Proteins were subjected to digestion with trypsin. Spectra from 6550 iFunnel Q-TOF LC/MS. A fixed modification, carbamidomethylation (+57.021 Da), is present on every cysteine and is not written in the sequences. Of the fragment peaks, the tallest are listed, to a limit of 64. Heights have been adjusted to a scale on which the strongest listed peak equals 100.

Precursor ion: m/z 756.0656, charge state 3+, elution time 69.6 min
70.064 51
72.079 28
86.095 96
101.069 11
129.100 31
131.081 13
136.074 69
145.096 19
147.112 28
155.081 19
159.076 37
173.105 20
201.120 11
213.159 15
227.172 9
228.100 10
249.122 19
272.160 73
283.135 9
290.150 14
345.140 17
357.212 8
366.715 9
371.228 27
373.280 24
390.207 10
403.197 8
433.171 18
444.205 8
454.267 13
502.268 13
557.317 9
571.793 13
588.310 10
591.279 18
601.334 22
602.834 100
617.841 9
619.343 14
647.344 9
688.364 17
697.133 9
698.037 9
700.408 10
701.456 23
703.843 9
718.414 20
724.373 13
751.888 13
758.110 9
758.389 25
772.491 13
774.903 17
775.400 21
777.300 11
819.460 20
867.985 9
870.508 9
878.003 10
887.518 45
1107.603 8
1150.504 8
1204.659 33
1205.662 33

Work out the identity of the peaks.
y1	147.11
y3	373.28
y6	701.46
y7	772.49
y8	887.52
y10	1107.60
y11	1204.66
y11^2	602.83
y14^2	724.37
y15^2	774.90
b2	159.08
b3	272.16
b4	371.23
b6	619.34
b7	718.41
b8	819.46
b5-H2O	454.27
b6-H2O	601.33
b7-H2O	700.41
a2	131.08
int(PG)	155.08
int(LV)	213.16
int(TF)	249.12
int(TAGD)	345.14
int(DPGY)	433.17
immonium P	70.06
immonium V	72.08
immonium L/I	86.10
immonium Y	136.07
y15^2 iso1	775.40
y11 iso1	1205.66

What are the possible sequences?
1. SALVTFVTAGDPGYDASLQILK (prob. 99%)

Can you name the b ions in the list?
b2, b3, b4, b6, b7 and b8.

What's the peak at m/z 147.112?
At m/z 147.112 the ion is y1, which denotes the last residue (K), charge 1+.